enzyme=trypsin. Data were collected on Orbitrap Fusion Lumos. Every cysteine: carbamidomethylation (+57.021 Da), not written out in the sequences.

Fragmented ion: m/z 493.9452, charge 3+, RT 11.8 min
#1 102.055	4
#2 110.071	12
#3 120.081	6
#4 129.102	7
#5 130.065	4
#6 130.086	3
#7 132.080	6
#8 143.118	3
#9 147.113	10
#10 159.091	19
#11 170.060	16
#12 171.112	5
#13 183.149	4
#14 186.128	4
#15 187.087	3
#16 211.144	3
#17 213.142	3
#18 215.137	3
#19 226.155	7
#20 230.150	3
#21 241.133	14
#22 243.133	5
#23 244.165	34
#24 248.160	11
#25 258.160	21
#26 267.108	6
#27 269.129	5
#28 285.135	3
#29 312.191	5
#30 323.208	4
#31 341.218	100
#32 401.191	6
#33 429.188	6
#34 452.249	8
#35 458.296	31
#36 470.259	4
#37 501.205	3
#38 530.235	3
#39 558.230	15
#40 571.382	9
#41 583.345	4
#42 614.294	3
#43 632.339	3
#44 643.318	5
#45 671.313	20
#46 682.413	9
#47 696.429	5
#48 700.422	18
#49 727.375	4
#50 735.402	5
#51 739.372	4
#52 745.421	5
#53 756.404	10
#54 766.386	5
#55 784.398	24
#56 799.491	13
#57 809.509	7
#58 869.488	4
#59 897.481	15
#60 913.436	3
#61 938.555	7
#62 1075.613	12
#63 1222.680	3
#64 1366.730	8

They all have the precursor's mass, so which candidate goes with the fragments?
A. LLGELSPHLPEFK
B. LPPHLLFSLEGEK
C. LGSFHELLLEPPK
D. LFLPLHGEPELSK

C; LGSFHELLLEPPK.

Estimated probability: 99%
Fragment ions:
  102.06 Imm-E
  110.07 Imm-H
  120.08 Imm-F
  129.10 y1-H2O+
  130.09 y1-NH3+
  143.12 a2+
  147.11 y1+
  171.11 b2+
  215.14 int. EL-CO
  226.16 y2-H2O+
  230.15 a3+
  243.13 int. EL
  244.17 y2+
  267.11 int. HE
  285.14 int. FH
  323.21 y3-H2O+
  341.22 y3+
  429.19 int. GSFH
  452.25 y4-H2O+
  470.26 y4+
  501.21 int. SFHE
  583.35 y5+
  643.32 a6+
  671.31 b6+
  696.43 y6+
  756.40 a7+
  766.39 b7-H2O+
  784.40 b7+
  809.51 y7+
  869.49 a8+
  897.48 b8+
  938.56 y8+
  1075.61 y9+
  1222.68 y10+
  1366.73 y12+